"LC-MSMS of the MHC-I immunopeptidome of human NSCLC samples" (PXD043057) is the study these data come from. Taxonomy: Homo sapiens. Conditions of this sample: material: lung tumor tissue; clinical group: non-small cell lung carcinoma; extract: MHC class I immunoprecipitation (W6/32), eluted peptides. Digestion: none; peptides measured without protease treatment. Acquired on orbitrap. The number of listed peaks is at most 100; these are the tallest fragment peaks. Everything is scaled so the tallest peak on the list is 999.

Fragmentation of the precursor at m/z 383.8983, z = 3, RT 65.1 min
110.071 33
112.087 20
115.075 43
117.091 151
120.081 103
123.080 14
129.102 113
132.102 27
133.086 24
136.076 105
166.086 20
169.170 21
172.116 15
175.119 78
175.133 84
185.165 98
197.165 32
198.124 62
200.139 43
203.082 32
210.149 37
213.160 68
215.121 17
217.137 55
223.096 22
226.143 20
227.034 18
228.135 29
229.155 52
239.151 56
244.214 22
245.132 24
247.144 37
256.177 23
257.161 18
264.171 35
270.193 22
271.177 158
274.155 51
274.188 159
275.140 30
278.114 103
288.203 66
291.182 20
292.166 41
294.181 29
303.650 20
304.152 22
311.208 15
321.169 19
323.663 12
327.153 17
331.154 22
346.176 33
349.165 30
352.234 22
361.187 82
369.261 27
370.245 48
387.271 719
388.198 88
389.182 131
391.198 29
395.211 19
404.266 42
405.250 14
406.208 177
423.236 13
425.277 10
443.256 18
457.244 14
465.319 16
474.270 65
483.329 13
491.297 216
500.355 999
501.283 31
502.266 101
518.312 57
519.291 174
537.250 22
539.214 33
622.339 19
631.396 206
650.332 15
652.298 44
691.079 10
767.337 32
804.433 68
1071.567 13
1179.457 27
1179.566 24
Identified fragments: 132.10 = y1 +L, 288.20 = y2 +R, 387.27 = y3 +V, 500.36 = y4 +L, 631.40 = y5 +M, 292.17 = b2 +KY, 406.21 = b3 +N, 519.29 = b4 +I, 650.33 = b5 +M, 270.19 = y2-H2O, 271.18 = y2-NH3, 369.26 = y3-H2O, 370.25 = y3-NH3, 483.33 = y4-NH3, 274.16 = b2-H2O, 275.14 = b2-NH3, 388.20 = b3-H2O, 389.18 = b3-NH3, 501.28 = b4-H2O, 502.27 = b4-NH3, 423.24 = b7-NH3++, 264.17 = a2, 491.30 = a4, 622.34 = a5, 185.17 = int LV-CO, 200.14 = int NI-CO, 213.16 = int LV, 217.14 = int IM-CO, 228.14 = int NI, 245.13 = int IM, 256.18 = int VR, 278.11 = int YN, 391.20 = int YNI, 112.09 = Imm-R-NH3, 136.08 = Imm-Y
Proposed peptides:
#1 KYNIMLVRL	secure
Modifications: none
Elemental formula: C53H92N14O12S
Calculated monoisotopic mass: 1148.6740 Da
Cleavages seen: 7 of 8
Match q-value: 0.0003
Precursor neutral mass: 1148.673 Da